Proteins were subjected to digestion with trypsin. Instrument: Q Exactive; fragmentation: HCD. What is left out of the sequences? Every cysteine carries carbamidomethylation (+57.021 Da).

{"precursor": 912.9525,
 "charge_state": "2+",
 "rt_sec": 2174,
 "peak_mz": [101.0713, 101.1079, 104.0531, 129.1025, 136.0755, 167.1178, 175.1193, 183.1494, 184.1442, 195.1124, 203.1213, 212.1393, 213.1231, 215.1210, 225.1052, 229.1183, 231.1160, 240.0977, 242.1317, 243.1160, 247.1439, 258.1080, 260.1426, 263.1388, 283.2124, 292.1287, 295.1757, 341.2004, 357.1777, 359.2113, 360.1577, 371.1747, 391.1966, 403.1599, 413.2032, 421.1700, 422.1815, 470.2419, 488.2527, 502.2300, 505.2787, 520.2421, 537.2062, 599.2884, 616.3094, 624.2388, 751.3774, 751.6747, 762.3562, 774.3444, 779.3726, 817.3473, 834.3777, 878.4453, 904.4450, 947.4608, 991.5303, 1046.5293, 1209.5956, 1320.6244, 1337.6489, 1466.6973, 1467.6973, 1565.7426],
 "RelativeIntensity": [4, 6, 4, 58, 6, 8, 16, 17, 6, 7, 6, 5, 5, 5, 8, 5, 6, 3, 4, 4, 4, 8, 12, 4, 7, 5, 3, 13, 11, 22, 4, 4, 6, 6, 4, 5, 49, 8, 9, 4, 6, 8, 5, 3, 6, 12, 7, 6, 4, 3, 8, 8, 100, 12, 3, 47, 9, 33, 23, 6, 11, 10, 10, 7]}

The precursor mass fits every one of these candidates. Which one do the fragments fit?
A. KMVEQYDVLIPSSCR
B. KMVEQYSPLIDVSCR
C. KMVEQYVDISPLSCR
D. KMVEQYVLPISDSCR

Answer: D (KMVEQYVLPISDSCR). Compare the matched b and y ions: 12 for A, 12 for B, 14 for C and 18 for D.

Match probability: 0.99
Annotation: y1 at 175.1193, y3 at 422.1815, y4 at 537.2062, y5 at 624.2388, y7 at 834.3777, y8 at 947.4608, y9 at 1046.5293, y10 at 1209.5956, y11 at 1337.6489, y12 at 1466.6973, y13 at 1565.7426, b2 at 260.1426, b3 at 359.2113, b4 at 488.2527, b5 at 616.3094, b6 at 779.3726, b7 at 878.4453, b8 at 991.5303, y7-NH3 at 817.3473, y11-NH3 at 1320.6244, b2-H2O at 242.1317, b2-NH3 at 243.1160, b3-H2O at 341.2004, b4-H2O at 470.2419, b5-NH3 at 599.2884, b6-NH3 at 762.3562, a1 at 101.1079, a6 at 751.3774, p-NH3^2 at 904.4450, int MV-CO at 203.1213, int VE at 229.1183, int MV at 231.1160, int EQ-H2O at 240.0977, int EQ at 258.1080, int YV at 263.1388, int QY at 292.1287, int VEQ at 357.1777, int MVE at 360.1577, int QYV at 391.1966, int EQY-H2O at 403.1599, int PISD at 413.2032, int EQY at 421.1700, int VEQY at 520.2421, immonium Q at 101.0713, immonium M at 104.0531, immonium Y at 136.0755, y12 13C at 1467.6973